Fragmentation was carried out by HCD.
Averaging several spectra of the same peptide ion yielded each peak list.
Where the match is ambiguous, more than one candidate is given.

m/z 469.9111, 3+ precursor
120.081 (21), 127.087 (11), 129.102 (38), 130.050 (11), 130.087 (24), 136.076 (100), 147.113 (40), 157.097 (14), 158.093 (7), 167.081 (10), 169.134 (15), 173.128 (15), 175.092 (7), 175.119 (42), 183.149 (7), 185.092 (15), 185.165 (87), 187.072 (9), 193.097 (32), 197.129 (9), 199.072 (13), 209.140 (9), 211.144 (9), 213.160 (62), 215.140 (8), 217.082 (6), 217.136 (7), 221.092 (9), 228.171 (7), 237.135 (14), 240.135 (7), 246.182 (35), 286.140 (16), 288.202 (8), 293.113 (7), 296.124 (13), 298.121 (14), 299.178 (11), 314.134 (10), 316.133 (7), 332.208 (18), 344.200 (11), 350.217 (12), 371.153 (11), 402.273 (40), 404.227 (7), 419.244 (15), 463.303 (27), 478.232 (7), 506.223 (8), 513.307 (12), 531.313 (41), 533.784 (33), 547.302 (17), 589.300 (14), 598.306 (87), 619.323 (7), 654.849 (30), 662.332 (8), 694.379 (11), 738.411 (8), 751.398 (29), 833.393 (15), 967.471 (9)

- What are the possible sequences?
  VLMPSEGYEGVVK (confidence 0.99)

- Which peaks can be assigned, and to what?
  {"129.102": "y1-H2O", "130.087": "y1-NH3", "136.076": "immonium Y", "147.113": "y1", "157.097": "int. GV", "167.081": "int. PS-H2O", "173.128": "y3^2+", "185.092": "int. PS", "185.165": "a2", "187.072": "int. EG", "193.097": "int. GY-CO", "199.072": "int. SE-H2O", "213.160": "b2", "217.082": "int. SE", "221.092": "int. GY", "228.171": "y2-H2O", "246.182": "y2", "286.140": "int. EGV", "293.113": "int. YE", "296.124": "int. PSE-H2O", "298.121": "int. MPS-H2O", "314.134": "int. PSE", "316.133": "int. MPS", "344.200": "b3", "371.153": "int. PSEG", "402.273": "y4", "513.307": "y5-H2O", "531.313": "y5", "694.379": "y6", "751.398": "y7", "967.471": "y9"}

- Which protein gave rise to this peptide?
  L(+)-tartrate dehydratase subunit alpha (ttdA, P05847), residues 164 to 176.